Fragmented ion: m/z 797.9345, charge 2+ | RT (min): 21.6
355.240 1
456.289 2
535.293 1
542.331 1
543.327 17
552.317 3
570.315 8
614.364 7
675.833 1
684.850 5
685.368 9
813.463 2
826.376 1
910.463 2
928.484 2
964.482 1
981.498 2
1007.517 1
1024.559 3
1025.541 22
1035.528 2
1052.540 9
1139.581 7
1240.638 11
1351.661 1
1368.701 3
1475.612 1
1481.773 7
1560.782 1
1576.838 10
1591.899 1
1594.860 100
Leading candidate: ILGATNPN[+0.9840]QAAPGTLR 95%
Calculated monoisotopic mass: 1593.8475 Da; Share of listed intensity explained: 88%; Bonds covered: 10 of 15; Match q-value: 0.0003; Measured neutral mass: 1593.854 Da
Explained peaks:
mz,ion
1594.860,p
1025.541,y10
543.327,y5
1240.638,y12
1052.540,b11
570.315,b6
1481.773,y15
614.364,y6
1139.581,y11
684.850,y14++
552.317,b6-H2O
1368.701,y14
1035.528,b11-NH3
813.463,y8
910.463,b9
981.498,b10
456.289,b5
928.484,y9
1007.517,y10-H2O
542.331,a6
1351.661,y14-NH3
964.482,b10-NH3
675.833,y14-H2O++
355.240,b4

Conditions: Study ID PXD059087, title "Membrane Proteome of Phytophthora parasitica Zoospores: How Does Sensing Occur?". The origin of the sample is Phytophthora nicotianae. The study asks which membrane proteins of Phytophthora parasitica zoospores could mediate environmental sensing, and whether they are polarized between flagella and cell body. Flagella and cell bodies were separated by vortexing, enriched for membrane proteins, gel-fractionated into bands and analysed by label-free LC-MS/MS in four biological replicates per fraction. Recorded for this sample: material: zoospore flagella membrane fraction; time: zoospore stage; medium: V8 liquid medium, then 2% water agar for 7 days, zoospores released in water; extract: membrane-enriched (Mem-PER), SDS-PAGE gel band in-gel tryptic digest. Digestion of the proteins employed trypsin. Acquisition instrument: timsTOF Pro.